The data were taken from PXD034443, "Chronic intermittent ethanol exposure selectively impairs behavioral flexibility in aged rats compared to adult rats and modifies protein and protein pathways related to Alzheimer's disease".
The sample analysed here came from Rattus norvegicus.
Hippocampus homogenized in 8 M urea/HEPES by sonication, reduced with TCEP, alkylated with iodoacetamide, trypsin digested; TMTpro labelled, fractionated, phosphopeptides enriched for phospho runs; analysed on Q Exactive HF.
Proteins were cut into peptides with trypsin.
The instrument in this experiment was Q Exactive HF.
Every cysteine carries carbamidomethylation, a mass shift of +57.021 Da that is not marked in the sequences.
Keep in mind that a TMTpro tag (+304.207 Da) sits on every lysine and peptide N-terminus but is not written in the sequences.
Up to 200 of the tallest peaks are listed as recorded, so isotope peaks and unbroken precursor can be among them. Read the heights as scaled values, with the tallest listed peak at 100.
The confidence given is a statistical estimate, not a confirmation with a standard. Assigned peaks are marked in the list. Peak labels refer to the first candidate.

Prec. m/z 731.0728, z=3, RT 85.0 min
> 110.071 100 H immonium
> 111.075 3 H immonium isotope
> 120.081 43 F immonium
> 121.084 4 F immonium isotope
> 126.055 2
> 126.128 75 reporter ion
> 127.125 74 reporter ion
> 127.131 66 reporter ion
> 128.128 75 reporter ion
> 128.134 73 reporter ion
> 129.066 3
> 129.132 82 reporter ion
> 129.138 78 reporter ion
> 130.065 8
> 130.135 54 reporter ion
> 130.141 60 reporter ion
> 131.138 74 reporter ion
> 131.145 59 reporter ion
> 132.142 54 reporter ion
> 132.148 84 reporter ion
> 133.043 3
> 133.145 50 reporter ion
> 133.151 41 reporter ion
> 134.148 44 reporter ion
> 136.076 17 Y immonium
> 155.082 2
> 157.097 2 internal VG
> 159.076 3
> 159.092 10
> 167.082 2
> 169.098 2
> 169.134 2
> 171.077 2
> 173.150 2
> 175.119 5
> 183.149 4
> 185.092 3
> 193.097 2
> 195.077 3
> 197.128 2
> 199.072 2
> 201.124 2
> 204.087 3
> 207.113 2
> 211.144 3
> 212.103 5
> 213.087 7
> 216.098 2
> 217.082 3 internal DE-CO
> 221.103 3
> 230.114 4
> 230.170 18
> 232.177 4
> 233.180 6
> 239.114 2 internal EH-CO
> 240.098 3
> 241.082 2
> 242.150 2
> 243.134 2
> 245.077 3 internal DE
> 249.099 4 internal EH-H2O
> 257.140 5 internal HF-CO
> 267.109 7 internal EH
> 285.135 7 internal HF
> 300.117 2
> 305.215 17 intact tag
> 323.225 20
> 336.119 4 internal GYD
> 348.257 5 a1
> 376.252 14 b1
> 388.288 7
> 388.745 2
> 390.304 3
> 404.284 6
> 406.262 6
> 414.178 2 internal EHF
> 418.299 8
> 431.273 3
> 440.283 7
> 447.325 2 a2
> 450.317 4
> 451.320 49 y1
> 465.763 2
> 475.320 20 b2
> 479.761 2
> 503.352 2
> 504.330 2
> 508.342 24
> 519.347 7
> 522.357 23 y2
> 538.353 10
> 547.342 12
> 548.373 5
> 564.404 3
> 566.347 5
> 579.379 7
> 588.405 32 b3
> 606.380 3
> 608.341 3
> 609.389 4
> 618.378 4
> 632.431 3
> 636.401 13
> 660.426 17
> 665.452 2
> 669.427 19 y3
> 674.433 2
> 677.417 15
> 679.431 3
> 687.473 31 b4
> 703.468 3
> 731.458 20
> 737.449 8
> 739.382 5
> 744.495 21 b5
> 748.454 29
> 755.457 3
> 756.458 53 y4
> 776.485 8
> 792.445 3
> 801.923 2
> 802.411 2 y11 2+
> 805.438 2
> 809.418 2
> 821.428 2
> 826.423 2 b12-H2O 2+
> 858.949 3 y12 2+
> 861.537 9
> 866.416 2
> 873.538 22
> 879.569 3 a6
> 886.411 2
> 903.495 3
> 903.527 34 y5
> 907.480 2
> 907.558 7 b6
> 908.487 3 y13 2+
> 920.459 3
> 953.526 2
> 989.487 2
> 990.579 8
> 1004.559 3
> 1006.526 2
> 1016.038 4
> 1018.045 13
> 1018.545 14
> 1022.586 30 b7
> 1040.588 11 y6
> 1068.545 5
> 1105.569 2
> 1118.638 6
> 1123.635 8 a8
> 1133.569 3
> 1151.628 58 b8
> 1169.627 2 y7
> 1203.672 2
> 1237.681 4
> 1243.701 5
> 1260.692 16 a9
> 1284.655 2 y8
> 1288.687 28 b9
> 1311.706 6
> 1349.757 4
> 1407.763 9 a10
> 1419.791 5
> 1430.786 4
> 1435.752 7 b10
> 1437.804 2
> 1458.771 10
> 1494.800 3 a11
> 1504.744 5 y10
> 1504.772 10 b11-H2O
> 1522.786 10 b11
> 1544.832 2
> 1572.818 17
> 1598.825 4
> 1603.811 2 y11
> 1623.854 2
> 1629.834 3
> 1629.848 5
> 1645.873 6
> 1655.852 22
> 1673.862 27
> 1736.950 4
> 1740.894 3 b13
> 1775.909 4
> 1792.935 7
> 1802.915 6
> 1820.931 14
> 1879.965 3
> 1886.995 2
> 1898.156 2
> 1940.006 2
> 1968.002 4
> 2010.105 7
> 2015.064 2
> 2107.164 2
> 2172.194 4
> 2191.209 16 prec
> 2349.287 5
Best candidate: AVLVGYDEHFSFAK
Confidence in the match: firm, 99%
Molecular formula: C91[13C]14H157N19[15N]4O27 | Theoretical neutral mass: 2190.1970 Da | Mass error: -0.2 ppm | Bonds covered: 13 of 13 | Protein match: Chronophin (Pdxp, Q8VD52) | Order taken from the database: none